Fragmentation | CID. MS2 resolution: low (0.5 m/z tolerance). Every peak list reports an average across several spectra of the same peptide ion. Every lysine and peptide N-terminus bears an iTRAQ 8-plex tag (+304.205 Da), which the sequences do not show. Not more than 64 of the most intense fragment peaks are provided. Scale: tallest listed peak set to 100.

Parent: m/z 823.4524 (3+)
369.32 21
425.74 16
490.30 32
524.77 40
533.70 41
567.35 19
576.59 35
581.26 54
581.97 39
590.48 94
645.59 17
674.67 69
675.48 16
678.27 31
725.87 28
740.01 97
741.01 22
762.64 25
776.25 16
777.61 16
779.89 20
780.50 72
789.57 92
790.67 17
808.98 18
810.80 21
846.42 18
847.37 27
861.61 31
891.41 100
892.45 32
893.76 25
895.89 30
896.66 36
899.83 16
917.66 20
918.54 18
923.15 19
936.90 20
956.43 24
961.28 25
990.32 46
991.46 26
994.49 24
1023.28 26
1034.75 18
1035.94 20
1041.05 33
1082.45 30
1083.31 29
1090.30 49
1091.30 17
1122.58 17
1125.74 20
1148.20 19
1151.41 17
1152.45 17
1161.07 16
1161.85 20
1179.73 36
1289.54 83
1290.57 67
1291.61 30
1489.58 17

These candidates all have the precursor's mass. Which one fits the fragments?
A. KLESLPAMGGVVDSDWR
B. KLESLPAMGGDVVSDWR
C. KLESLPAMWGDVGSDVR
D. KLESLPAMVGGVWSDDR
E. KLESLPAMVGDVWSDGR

D, namely KLESLPAMVGGVWSDDR. Ion types: b and y; matched: 16 for A, 12 for B, 15 for C, 19 for D and 14 for E.

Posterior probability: 99%
Explained peaks: 369.32 (b1++); 425.74 (b2++); 490.30 (b3++); 590.48 (b5++); 645.59 (y12++); 674.67 (b7++); 678.27 (y5); 740.01 (b8++); 780.50 (b9-H2O++); 789.57 (b9++); 808.98 (b10-H2O++); 846.42 (b11++); 891.41 (y8); 892.45 (y8 isotope); 895.89 (b12++); 990.32 (y9); 991.46 (y9 isotope); 1090.30 (b15++); 1179.73 (b5); 1289.54 (y12); 1290.57 (y12 isotope); 1489.58 (y14)